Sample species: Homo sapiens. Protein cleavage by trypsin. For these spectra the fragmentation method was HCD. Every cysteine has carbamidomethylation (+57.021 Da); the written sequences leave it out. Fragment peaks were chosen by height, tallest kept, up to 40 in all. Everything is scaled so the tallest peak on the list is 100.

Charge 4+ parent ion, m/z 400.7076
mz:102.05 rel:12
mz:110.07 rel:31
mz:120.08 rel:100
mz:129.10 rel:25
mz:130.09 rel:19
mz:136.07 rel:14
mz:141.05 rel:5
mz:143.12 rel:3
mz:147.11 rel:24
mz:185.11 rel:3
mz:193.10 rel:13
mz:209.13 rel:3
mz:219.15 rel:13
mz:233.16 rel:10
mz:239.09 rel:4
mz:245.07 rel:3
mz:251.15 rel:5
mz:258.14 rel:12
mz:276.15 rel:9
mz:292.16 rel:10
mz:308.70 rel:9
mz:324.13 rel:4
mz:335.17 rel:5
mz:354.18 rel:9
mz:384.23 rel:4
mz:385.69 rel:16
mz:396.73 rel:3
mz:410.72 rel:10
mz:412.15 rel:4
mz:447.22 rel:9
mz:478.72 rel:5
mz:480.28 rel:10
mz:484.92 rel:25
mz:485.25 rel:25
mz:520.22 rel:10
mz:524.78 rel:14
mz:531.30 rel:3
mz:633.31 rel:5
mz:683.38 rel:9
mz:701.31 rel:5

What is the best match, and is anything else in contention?
FIRNLGEHIDEEK (confidence 0.99)

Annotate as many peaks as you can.
147.11 y1; 276.15 y2; 520.22 y4; 633.31 y5; 385.69 y6(2+); 478.72 y8(2+); 447.22 y11(3+); 484.92 y12(3+); 531.30 b4; 129.10 y1-18; 130.09 y1-17; 258.14 y2-18; 233.16 a2; 245.07 int. DE; 251.15 int. HI; 324.13 int. GEH; 384.23 int. IRN; 102.05 immonium E; 110.07 immonium H; 120.08 immonium F; 485.25 y12(3+) iso1

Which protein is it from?
2-5A-dependent ribonuclease (RNASEL, Q05823), residues 665 to 677.

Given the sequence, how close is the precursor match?
The calculated m/z equals 400.7086; accordingly, the error equals -2.5 ppm.

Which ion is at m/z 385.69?
The identity of the m/z 385.69 peak is y6(2+): the last 6 residues (HIDEEK), charge 2+.

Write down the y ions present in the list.
y1, y2, y4, y5, y6, y8, y11 and y12.